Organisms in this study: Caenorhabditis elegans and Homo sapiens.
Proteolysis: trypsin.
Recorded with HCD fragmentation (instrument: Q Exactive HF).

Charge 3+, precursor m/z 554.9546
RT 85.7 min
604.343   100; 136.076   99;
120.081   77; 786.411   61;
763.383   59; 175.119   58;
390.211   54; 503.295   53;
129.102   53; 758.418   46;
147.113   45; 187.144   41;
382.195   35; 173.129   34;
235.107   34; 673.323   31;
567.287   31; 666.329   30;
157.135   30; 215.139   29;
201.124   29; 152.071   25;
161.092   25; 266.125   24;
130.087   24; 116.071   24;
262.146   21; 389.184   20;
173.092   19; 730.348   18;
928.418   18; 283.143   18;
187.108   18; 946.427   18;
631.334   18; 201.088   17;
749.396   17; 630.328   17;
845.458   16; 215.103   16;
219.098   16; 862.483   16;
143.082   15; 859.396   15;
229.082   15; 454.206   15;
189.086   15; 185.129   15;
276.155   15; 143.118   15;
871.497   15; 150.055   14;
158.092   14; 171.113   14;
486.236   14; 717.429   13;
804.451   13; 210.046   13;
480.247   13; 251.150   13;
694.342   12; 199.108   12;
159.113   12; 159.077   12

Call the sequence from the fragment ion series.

Precursor: m/z 554.9546; charge: 3+; neutral mass: 1661.842 Da.

y ions, from the C-terminus, starting at water plus a proton (19.018):
y1 175.119: +156.101 = R
y2 262.146: +87.027 = S
y3 390.211: +128.065 = Q
y4 503.295: +113.084 = L/I
y5 604.343: +101.048 = T
y6 717.429: +113.086 = L/I
y7 804.451: +87.022 = S
Remainder from the last y ion to MH+: 858.40 = a gap, left open

The b-ion series, read from the N-terminus, with a start of 1.007 (one proton):
b2 189.086: +188.079 = possibly G + M, or S + T
b? 454.206: +265.120 = possibly H + Q
b? 567.287: +113.081 = L/I
b? 730.348: +163.061 = Y
b? 859.396: +129.048 = E
b? 946.427: +87.031 = S

Reading, N- to C-terminus: [188.079 Da][265.120 Da]LYESLTLQSR (unresolved stretches are given as masses). I and L are not distinguished.

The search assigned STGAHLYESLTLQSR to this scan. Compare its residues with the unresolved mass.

The gap of 188.079 is ST, calculated 188.080.
The gap of 265.120 is GAH, calculated 265.117.
Total: 1661.837 Da calculated, 1661.842 Da from the precursor.

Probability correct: 0.99
Matched peaks: 136.076 = imm. Y, 158.092 = y1-NH3, 161.092 = a2, 175.119 = y1, 189.086 = b2, 262.146 = y2, 266.125 = int. GAH, 390.211 = y3, 454.206 = b5, 503.295 = y4, 567.287 = b6, 604.343 = y5, 717.429 = y6, 730.348 = b7, 804.451 = y7, 859.396 = b8, 928.418 = b9-H2O, 946.427 = b9